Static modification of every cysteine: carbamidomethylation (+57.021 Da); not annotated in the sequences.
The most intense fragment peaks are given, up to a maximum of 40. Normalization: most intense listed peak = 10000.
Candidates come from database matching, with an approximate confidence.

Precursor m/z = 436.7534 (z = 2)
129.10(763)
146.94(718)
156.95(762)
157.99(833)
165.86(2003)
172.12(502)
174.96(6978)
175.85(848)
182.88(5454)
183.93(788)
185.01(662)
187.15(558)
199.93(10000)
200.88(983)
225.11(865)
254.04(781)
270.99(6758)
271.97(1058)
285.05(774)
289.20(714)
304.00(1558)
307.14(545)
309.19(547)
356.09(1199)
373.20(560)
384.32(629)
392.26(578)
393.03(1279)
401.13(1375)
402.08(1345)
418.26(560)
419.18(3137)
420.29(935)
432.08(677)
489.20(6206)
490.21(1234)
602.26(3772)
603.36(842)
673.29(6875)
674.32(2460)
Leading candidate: AQALGKER
Match probability: 99%
Modifications: none; Elemental formula: C36H65N13O12; Bond coverage: 7 of 7; Source protein: Peptide chain release factor 2 (prfB, P66024); Species: Escherichia coli
Assigned peaks:
* 199.93 = b2
* 174.96 = y1
* 673.29 = y6
* 270.99 = b3
* 489.20 = y4
* 182.88 = b2-NH3
* 602.26 = y5
* 674.32 = y6 isotope
* 304.00 = y2
* 401.13 = y7++
* 490.21 = y4 isotope
* 356.09 = a4
* 603.36 = y5 isotope
* 157.99 = y1-NH3
* 254.04 = b3-NH3
* 285.05 = b6++
* 156.95 = y1-H2O
* 432.08 = y3
* 172.12 = a2

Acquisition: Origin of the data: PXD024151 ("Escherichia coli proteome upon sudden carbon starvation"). The sample originates from Escherichia coli. Conditions of this sample: material: cells. Proteins were proteolysed with trypsin. Measured on LTQ Orbitrap Elite (CID). The fragment scans are low resolution (about ±0.5 m/z).